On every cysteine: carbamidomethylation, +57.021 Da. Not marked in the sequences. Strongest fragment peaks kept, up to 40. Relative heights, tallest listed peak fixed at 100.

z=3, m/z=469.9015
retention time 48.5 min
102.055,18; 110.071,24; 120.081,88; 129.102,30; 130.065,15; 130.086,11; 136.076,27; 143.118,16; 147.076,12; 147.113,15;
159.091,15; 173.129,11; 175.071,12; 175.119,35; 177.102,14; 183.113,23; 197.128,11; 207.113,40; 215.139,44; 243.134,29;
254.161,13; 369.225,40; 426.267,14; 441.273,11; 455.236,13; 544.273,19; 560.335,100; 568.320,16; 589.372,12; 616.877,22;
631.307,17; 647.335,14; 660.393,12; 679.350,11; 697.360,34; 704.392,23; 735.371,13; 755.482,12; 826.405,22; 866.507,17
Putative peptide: KDISWFSPNGEK (confidence 0.80)
Fragment matches: 102.055 [imm(E)]; 120.081 [imm(F)]; 129.102 [y1-18]; 130.086 [y1-17]; 147.113 [y1]; 159.091 [imm(W)]; 544.273 [y5]; 631.307 [y6]

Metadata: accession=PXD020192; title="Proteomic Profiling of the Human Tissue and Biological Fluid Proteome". The biological source of the sample is Homo sapiens. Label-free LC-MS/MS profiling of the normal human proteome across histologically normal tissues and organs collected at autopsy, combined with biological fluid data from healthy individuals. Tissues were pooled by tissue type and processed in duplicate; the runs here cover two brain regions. Recorded for this sample: material: frontal cortex; clinical group: normal. The proteins had been digested by trypsin. Acquisition details: instrument Q Exactive HF, fragmentation HCD.